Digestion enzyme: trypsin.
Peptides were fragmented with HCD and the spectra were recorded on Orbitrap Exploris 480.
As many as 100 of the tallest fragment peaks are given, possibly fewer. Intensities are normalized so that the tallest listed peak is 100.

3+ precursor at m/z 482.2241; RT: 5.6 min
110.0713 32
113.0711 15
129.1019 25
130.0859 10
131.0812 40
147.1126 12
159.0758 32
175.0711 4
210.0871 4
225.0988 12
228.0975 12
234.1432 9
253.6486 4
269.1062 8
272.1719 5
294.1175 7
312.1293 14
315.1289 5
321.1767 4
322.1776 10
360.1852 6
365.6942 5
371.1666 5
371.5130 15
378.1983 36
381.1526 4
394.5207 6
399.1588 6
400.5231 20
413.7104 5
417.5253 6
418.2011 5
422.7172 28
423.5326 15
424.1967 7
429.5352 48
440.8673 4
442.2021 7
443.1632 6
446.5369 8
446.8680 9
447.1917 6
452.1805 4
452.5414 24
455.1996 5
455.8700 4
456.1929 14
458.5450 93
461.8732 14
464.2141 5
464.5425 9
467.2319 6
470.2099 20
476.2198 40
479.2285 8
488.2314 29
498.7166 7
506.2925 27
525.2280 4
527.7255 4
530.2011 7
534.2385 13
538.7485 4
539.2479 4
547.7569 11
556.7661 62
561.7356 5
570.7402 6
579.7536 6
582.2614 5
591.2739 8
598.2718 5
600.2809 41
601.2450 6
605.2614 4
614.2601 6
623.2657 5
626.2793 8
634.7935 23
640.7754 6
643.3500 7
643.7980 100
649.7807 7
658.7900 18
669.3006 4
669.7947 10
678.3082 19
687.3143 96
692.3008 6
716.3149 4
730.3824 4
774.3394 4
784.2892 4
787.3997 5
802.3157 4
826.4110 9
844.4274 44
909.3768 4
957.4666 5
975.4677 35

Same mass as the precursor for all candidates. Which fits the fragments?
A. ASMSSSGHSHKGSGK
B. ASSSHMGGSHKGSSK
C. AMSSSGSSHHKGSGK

Candidate B: ASSSHMGGSHKGSSK. A count of matched b and y ions gives 5 for A, 24 for B and 3 for C.

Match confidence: 0.99
Assignments:
- y1, 147.1126
- y2, 234.1432
- y3, 321.1767
- y4, 378.1983
- y5, 506.2925
- y5 2+, 253.6486
- y6, 643.3500
- y6 2+, 322.1776
- y7, 730.3824
- y7 2+, 365.6942
- y8, 787.3997
- y9, 844.4274
- y9 2+, 422.7172
- y10, 975.4677
- y10 2+, 488.2314
- y11 2+, 556.7661
- y12 2+, 600.2809
- y12 3+, 400.5231
- y13 2+, 643.7980
- y13 3+, 429.5352
- y14 2+, 687.3143
- y14 3+, 458.5450
- b2, 159.0758
- b6, 601.2450
- b9, 802.3157
- b11 2+, 534.2385
- b14 2+, 649.7807
- y1-H2O, 129.1019
- y1-NH3, 130.0859
- y4-H2O, 360.1852
- y9-H2O, 826.4110
- y9-H2O 2+, 413.7104
- y10-H2O, 957.4666
- y10-H2O 2+, 479.2285
- y11-H2O 2+, 547.7569
- y12-H2O 2+, 591.2739
- y13-H2O 2+, 634.7935
- y14-H2O 2+, 678.3082
- b3-H2O, 228.0975
- b4-H2O, 315.1289
- b11-H2O 2+, 525.2280
- b14-H2O 2+, 640.7754
- a2, 131.0812
- parent-H2O 3+, 476.2198
- int(SS), 175.0711
- int(SH), 225.0988
- int(HM), 269.1062
- int(SSH-H2O), 294.1175
- int(SSH), 312.1293
- int(SSSH), 399.1588
- H immonium, 110.0713